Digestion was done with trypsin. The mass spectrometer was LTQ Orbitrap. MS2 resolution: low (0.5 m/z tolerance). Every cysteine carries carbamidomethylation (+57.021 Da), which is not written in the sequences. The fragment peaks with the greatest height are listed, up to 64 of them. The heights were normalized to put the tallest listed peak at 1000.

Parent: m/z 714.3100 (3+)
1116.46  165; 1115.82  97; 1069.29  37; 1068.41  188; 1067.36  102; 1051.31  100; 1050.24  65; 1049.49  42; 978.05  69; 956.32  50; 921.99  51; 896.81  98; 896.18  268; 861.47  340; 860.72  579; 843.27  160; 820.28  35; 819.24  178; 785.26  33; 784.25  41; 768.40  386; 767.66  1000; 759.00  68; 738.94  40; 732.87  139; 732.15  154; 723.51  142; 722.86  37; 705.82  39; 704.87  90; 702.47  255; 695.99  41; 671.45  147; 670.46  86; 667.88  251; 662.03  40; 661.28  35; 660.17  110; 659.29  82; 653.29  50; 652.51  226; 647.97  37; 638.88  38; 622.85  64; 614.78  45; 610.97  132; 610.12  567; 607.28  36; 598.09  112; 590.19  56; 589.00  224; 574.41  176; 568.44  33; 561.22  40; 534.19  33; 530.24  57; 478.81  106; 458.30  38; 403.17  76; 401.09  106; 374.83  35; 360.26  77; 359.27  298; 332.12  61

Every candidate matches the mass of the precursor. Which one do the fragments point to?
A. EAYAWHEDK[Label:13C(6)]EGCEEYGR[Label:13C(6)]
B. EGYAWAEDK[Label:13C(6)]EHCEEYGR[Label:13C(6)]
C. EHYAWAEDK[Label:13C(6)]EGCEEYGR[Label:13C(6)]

Choice B, EGYAWAEDK[Label:13C(6)]EHCEEYGR[Label:13C(6)].

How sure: 0.99
Ion assignments: y12++ = 767.66; y13++ = 860.72; y9++ = 610.12; y10++ = 667.88; y15+++ = 652.51; y8-NH3 = 1068.41; y6 = 819.24; y13+++ = 574.41; y11++ = 732.15; y16+++ = 671.45; y11-H2O++ = 723.51; y14+++ = 598.09; b6-H2O = 660.17; y3 = 401.09; y7++ = 478.81; y14++ = 896.81; y5 = 659.29; b4-H2O = 403.17; y15++ = 978.05; b3-H2O = 332.12; y4 = 530.24; y7 = 956.32; b11++ = 662.03; y8-NH3 iso1 = 1069.29; b5 = 607.28; y6 iso1 = 820.28; b6-H2O iso1 = 661.28